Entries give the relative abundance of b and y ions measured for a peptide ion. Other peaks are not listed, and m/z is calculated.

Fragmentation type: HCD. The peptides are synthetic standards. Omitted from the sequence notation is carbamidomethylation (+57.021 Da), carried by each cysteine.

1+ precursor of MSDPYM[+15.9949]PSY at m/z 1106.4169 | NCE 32
182.081:7 y1
219.080:6 b2
269.113:26 y2
334.107:62 b3
366.166:100 y3
431.159:23 b4
513.201:45 y4
594.223:68 b5
741.258:49 b6
773.317:25 y6

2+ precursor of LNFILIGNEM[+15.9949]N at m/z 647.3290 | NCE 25
133.061:15 y1
228.134:24 b2
280.096:31 y2
375.203:61 b3
409.139:17 y3
488.287:53 b4
523.182:6 y4
580.203:100 y5
601.371:58 b5
693.287:46 y6
714.455:25 b6
806.371:35 y7
885.519:1 b8
919.455:5 y8
1014.562:5 b9
1066.524:2 y9
1161.597:4 b10

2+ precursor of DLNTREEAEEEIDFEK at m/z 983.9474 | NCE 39
147.113:100 y1
229.118:41 b2
276.155:40 y2
343.161:13 b3
423.224:28 y3
538.251:35 y4
600.310:15 b5
651.335:13 y5
858.395:36 b7
929.432:23 b8
1058.475:61 b9
1187.517:54 b10
1316.560:40 b11

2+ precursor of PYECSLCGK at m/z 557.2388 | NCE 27
147.113:4 y1
204.134:13 y2
261.123:37 b2
362.659:1 y6++
364.165:18 y3
390.166:17 b3
477.249:6 y4
508.712:7 y8++
550.197:5 b4
564.281:13 y5
637.229:3 b5
724.312:37 y6
750.313:3 b6
853.354:100 y7
910.343:2 b7
967.365:1 b8
1016.418:69 y8

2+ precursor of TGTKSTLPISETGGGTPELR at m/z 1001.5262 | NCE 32
175.119:4 y1
260.124:2 b3
288.203:7 y2
388.219:3 b4
475.251:7 b5
514.298:4 y4
576.299:5 b6
672.367:4 y6
689.383:21 b7
786.410:3 y8
871.968:5 y17++
887.458:7 y9
899.520:3 b9
1016.501:4 y10
1103.533:14 y11
1216.617:4 y12
1216.642:4 b12
1313.670:100 y13
1426.754:11 y14
1527.801:8 y15
1614.833:15 y16

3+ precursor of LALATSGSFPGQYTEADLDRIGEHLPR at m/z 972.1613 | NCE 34
175.119:31 y1
185.128:53 b2
272.172:21 y2
298.213:26 b3
385.256:8 y3
489.286:8 y8++
522.315:13 y4
603.341:17 y10++
708.379:8 y6
821.463:8 y7
892.950:8 y15++
977.564:17 y8
985.490:13 y17++
1034.016:100 y18++
1107.551:20 y19++
1151.067:18 y20++
1179.577:48 y21++
1205.675:9 y10
1223.093:44 y22++
1273.617:38 y23++
1309.136:32 y24++